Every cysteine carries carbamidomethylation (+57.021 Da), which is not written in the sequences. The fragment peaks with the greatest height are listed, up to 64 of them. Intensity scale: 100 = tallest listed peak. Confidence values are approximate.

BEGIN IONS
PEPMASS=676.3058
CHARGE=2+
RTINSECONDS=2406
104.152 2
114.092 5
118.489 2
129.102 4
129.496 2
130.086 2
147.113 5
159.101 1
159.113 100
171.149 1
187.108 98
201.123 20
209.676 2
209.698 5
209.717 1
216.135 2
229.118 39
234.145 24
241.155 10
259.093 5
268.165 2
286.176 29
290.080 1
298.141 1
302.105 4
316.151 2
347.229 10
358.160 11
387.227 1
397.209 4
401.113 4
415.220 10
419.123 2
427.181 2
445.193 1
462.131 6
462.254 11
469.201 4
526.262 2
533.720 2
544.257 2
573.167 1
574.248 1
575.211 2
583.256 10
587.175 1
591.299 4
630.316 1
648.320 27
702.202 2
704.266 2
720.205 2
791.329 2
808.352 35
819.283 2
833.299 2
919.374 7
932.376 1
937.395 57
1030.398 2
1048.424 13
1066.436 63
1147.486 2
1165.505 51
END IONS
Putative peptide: SVVEECGEDISK
Confidence: 0.99
Modifications: only the fixed ones
Elemental formula: C54H90N14O24S
Intensity explained: 92%
Bond coverage: 10 of 11
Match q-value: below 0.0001
Residues whose order the peaks leave open: S1-V2
Peak assignments: y1 +K at 147.113 | y2 +S at 234.145 | y3 +I at 347.229 | y4 +D at 462.254 | y5 +E at 591.299 | y6 +G at 648.320 | y7 +C at 808.352 | y8 +E at 937.395 | y8(2+) at 469.201 | y9 +E at 1066.436 | y9(2+) at 533.720 | y10 +V at 1165.505 | y10(2+) at 583.256 | b2 +SV at 187.108 | b3 +V at 286.176 | b4 +E at 415.220 | b5 +E at 544.257 | y1-18 at 129.102 | y1-17 at 130.086 | y2-18 at 216.135 | y6-18 at 630.316 | y6-17(2+) at 316.151 | y7-17 at 791.329 | y8-18 at 919.374 | y9-18 at 1048.424 | y10-18 at 1147.486 | y10-18(2+) at 574.248 | b3-18 at 268.165 | b4-18 at 397.209 | a2 at 159.113 | int IS at 201.123 | int VE at 229.118 | int EE at 259.093 | int EC at 290.080 | int VEE at 358.160 | int EEC-18 at 401.113 | int EEC at 419.123 | int EDIS at 445.193 | int CGED at 462.131

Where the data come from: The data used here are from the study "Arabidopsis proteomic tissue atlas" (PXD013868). The sample comes from Arabidopsis thaliana. Sample details: strain: Columbia-0; genotype: wild type. Proteins were subjected to digestion with trypsin. Fragmentation was carried out by HCD, with Q Exactive HF as the instrument.